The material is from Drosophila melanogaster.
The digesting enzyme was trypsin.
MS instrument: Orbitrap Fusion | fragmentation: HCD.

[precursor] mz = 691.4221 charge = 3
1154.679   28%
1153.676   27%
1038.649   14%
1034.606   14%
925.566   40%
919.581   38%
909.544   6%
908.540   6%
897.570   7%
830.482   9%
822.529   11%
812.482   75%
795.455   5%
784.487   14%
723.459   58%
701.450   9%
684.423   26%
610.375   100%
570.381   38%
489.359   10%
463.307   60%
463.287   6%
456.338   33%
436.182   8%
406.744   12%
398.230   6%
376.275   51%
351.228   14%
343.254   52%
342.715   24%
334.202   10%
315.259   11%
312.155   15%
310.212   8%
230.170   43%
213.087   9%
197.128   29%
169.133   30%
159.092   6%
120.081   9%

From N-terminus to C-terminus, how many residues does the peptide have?
It has 14 residues.

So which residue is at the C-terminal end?
Lysine (K).

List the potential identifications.
[+229.1629]-ILNNQLIDPVIFSK[+229.1629] (0.99)

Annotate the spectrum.
y1+ 376.275; y2+ 463.307; y3+ 610.375; y4+ 723.459; y5+ 822.529; y6+ 919.581; y7+ 1034.606; b1+ 343.254; b2+ 456.338; b3+ 570.381; b4+ 684.423; b5+ 812.482; b6+ 925.566; b7+ 1038.649; b8+ 1153.676; b5-NH3+ 795.455; b6-NH3+ 908.540; a1+ 315.259; a5+ 784.487; a6+ 897.570; internal PV-CO 169.133; internal PV 197.128; internal DP 213.087; internal PVI 310.212; internal DPV 312.155; F immonium 120.081; cleaved tag 230.170; b6-NH3+ M+1 909.544; b8+ M+1 1154.679

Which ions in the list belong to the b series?
b1, b2, b3, b4, b5, b6, b7 and b8.

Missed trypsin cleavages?
The peptide contains none.

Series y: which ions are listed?
y1, y2, y3, y4, y5, y6 and y7.

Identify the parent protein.
Uncharacterized protein, isoform A (Dmel\CG46466, A0A6H2EEL7), residues 48 to 61.